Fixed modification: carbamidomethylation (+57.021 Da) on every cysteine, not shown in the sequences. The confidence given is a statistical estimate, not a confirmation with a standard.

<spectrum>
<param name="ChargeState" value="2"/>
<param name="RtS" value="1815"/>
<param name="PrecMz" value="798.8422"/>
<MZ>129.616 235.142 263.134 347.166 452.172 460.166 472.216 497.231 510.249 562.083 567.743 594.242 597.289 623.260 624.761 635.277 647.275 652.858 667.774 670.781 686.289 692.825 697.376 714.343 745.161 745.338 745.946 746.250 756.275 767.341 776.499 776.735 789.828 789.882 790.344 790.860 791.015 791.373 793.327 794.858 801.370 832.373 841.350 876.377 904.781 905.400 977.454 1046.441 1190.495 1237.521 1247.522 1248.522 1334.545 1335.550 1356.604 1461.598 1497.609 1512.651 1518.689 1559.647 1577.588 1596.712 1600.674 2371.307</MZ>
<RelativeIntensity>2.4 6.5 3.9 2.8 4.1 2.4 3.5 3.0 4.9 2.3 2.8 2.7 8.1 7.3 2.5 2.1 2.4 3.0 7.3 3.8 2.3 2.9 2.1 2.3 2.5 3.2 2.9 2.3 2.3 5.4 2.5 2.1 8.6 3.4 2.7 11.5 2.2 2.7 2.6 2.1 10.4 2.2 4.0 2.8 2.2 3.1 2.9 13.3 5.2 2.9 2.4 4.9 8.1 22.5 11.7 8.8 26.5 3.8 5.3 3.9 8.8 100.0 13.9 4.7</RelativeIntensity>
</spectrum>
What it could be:
* VYSGGSGNDYSESFK 99%
Precursor error: -2.6 ppm
Intensity explained: 22%
Backbone bonds with an ion: 7 of 14
Source protein: Immunoglobulin heavy variable 4-8 (A0A8C2CF62)
Neutral mass: 1595.670 Da
Order not shown by the fragments: G5-S6, G7-Y10, E12-K15
Ions assigned: a2 = 235.14, y4 = 510.25, y5 = 597.29, y13++ = 667.77, p-H2O++ = 789.83, p-NH3++ = 790.34, y9 = 1046.44, y11 = 1190.50, y12 = 1247.52, y13 = 1334.55, y14 = 1497.61

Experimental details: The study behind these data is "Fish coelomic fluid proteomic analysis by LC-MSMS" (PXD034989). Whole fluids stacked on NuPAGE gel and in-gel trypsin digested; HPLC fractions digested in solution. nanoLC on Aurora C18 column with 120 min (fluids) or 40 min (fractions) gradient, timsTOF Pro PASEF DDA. Protease: trypsin. Data were collected on timsTOF Pro.